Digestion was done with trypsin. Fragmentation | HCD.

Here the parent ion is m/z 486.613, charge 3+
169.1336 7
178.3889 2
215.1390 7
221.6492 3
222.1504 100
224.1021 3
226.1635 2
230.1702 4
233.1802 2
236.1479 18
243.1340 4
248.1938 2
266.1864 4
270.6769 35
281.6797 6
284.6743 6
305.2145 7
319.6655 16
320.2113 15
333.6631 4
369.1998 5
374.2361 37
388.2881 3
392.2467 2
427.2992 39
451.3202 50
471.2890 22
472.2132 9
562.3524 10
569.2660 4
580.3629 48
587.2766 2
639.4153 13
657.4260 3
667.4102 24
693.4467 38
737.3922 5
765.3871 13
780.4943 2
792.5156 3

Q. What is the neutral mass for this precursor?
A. Neutral mass: 1456.817 Da; formula: (m/z − 1.00728) × 3.

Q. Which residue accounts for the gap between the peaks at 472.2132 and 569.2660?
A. It works out to 97.0528, which fits proline (P) (residue mass 97.0528).

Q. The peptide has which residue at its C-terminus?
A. K, lysine.

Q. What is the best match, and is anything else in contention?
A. [+304.2071]-S[+79.9663]PPVLEK[+304.2071], very high, 99%

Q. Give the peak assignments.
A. {"internal LE-28": 215.1390, "y_1(2+)": 226.1635, "internal LE": 243.1340, "y_2-18(2+)": 281.6797, "cleaved tag": 305.2145, "y_1": 451.3202, "b_2-98": 471.2890, "b_1": 472.2132, "y_2-18": 562.3524, "b_2": 569.2660, "y_2": 580.3629, "b_4-98": 667.4102, "y_3": 693.4467, "a_4": 737.3922, "b_4": 765.3871, "b_5-98": 780.4943, "y_4": 792.5156}